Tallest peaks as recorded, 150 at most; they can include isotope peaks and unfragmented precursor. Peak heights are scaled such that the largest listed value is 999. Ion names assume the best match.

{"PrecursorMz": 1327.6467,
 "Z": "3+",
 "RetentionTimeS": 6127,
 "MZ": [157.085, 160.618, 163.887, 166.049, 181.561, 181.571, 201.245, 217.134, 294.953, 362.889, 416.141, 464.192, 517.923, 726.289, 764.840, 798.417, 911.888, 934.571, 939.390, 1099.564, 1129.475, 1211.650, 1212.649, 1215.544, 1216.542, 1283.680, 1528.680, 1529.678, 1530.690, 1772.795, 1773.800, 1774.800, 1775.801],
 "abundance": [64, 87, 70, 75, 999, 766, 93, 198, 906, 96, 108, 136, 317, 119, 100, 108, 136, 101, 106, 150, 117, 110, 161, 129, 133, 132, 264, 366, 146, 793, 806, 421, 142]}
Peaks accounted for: 464.192 (y3) | 726.289 (y5) | 1215.544 (y9) | 1528.680 (y12) | 764.840 (y12++) | 1772.795 (y14) | 798.417 (b6) | 1211.650 (b10) | 416.141 (internal GDQD) | 1212.649 (b10 isotope) | 1216.542 (y9 isotope) | 1529.678 (y12 isotope) | 1530.690 (y12 2nd isotope) | 1773.800 (y14 isotope) | 1774.800 (y14 2nd isotope) | 1775.801 (y14 3rd isotope)
Candidate: EFTK[+42.0106]HINSVLAGDQDIGDLLPFPTDTFQLFDEC[+57.0215]R, probability 50%; or [+42.0106]-EFTKHINSVLAGDQDIGDLLPFPTDTFQLFDEC[+57.0215]R, probability 10%
Neutral mass: 3979.918 Da

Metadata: The sample originates from Saccharomyces cerevisiae. The sample: material: cells; medium: medium lacking leucine and uracil. The proteins underwent trypsin digestion. Spectra were acquired by HCD fragmentation; the instrument was Orbitrap Eclipse.